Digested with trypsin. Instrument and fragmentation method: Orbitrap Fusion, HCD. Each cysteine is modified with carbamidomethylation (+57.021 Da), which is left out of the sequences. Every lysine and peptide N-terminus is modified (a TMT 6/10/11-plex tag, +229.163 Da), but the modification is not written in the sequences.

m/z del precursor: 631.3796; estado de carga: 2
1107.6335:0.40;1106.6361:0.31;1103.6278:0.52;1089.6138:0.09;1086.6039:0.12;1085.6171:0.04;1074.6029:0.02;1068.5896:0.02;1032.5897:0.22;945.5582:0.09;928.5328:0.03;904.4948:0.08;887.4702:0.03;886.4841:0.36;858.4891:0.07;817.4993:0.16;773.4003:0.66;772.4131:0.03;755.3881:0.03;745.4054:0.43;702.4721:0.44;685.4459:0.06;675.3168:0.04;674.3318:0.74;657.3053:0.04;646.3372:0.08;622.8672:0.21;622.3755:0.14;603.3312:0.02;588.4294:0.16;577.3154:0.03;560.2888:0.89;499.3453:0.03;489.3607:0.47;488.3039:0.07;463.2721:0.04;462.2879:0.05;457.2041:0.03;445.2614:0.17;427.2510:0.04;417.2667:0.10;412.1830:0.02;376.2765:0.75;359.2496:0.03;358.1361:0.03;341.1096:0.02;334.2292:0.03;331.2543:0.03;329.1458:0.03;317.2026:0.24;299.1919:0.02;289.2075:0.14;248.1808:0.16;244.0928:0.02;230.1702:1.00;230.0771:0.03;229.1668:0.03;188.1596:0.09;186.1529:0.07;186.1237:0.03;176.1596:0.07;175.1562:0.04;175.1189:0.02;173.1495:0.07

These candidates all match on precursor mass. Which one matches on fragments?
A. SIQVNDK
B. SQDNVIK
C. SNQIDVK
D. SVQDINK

Candidate B, SQDNVIK. Counting the matched b and y ions gives 4 for A, 12 for B, 4 for C and 4 for D.

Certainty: very strong
Peaks accounted for: 230.0771 (int DN), 230.1702 (intact tag), 244.0928 (int QD), 289.2075 (a1), 317.2026 (b1), 329.1458 (int DNV), 358.1361 (int QDN), 359.2496 (y1-NH3), 376.2765 (y1), 417.2667 (a2), 427.2510 (b2-H2O), 445.2614 (b2), 457.2041 (int QDNV), 489.3607 (y2), 560.2888 (b3), 588.4294 (y3), 622.3755 (prec-H2O++), 622.8672 (prec-NH3++), 646.3372 (a4), 657.3053 (b4-NH3), 674.3318 (b4), 685.4459 (y4-NH3), 702.4721 (y4), 745.4054 (a5), 755.3881 (b5-H2O), 773.4003 (b5), 817.4993 (y5), 858.4891 (a6), 886.4841 (b6), 928.5328 (y6-NH3), 945.5582 (y6)